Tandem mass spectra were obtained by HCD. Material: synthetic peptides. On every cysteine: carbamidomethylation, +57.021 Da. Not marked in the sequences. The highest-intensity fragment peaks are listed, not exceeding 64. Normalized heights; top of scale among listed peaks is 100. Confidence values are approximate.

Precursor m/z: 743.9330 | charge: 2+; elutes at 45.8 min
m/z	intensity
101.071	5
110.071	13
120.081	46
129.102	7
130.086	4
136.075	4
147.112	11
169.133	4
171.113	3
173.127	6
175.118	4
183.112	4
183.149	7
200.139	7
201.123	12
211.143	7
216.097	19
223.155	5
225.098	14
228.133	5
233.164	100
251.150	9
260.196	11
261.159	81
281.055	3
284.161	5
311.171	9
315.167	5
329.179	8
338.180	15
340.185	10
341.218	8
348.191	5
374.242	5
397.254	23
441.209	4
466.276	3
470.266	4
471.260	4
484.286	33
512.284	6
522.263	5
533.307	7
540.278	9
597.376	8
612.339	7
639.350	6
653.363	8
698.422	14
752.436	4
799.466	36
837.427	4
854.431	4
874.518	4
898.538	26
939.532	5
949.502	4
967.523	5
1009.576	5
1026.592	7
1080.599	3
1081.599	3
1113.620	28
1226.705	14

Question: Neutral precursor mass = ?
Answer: First m/z − 1.00728, then × 2: 1485.851 Da.

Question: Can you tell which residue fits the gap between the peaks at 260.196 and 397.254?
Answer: The gap equals 137.058 and corresponds to histidine (H), which has a residue mass of 137.059.

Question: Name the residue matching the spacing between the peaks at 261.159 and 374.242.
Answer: The two peaks differ by 113.083; this matches leucine or isoleucine (L/I), residue mass 113.084.

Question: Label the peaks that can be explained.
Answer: 147.11 [y1 +K]; 260.20 [y2 +I]; 397.25 [y3 +H]; 484.29 [y4 +S]; 597.38 [y5 +I]; 698.42 [y6 +T]; 799.47 [y7 +T]; 898.54 [y8 +V]; 1026.59 [y9 +Q]; 1113.62 [y10 +S]; 1226.71 [y11 +L]; 261.16 [b2 +LF]; 374.24 [b3 +L]; 129.10 [y1-H2O]; 130.09 [y1-NH3]; 466.28 [y4-H2O]; 1009.58 [y9-NH3]; 233.16 [a2]; 173.13 [int. LS-CO]; 183.11 [int. LS-H2O]; 200.14 [int. QV-CO]; 201.12 [int. LS]; 216.10 [int. SQ]; 223.16 [int. HI-CO]; 225.10 [int. SH]; 228.13 [int. QV]; 251.15 [int. HI]; 311.17 [int. LSQ-H2O]; 315.17 [int. SQV]; 329.18 [int. LSQ]; 338.18 [int. ISH]; 348.19 [int. FLS]; 101.07 [imm(Q)]; 110.07 [imm(H)]; 120.08 [imm(F)]

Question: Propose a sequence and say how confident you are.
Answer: {"LFLSQVTTISHIK": 0.99}

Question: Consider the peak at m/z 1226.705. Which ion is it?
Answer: The ion observed at m/z 1226.705 is y11. It represents the last 11 residues (LSQVTTISHIK), charge 1+.

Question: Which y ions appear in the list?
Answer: y1, y2, y3, y4, y5, y6, y7, y8, y9, y10 and y11.

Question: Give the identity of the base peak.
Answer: m/z 233.164 is labelled a2, which refers to the first 2 residues (LF), charge 1+, minus CO.

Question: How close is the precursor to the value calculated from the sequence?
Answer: Referenced to the computed m/z of 743.9350, the error is -2.7 ppm.